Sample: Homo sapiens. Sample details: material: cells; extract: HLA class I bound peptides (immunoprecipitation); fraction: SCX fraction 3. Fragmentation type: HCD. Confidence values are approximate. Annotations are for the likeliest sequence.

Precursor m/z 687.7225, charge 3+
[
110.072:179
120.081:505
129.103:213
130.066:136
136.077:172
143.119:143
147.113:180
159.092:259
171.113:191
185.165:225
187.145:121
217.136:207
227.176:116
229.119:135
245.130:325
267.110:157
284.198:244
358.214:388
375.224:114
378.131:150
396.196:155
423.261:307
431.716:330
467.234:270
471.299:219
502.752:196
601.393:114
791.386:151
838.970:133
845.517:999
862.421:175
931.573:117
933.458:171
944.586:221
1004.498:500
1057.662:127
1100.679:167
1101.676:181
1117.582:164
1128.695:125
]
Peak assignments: 110.072 = H immonium, 120.081 = F immonium, 129.103 = y1-H2O, 147.113 = y1, 159.092 = W immonium, 217.136 = internal-PF-CO, 227.176 = internal-LL, 229.119 = internal-LD, 245.130 = internal-PF, 267.110 = b2, 284.198 = internal-AIV, 358.214 = internal-PFL, 375.224 = y3, 396.196 = b6++, 423.261 = y7++, 431.716 = b7++, 467.234 = b8++, 471.299 = internal-PFLL, 502.752 = b9++, 601.393 = y5, 791.386 = b6, 845.517 = y7, 862.421 = b7, 933.458 = b8, 944.586 = y8, 1004.498 = b9, 1057.662 = y9, 1117.582 = b10, 1128.695 = y10
Plausible peptides: {"EHPLWQAAAIVPFLLLDK": "near certain"}
Formula: C100H153N23O24
Intensity explained: 81%
Protein match: Torsin-4A (TOR4A, Q9NXH8)
Location: 351-368
Observed mass: 2060.146 Da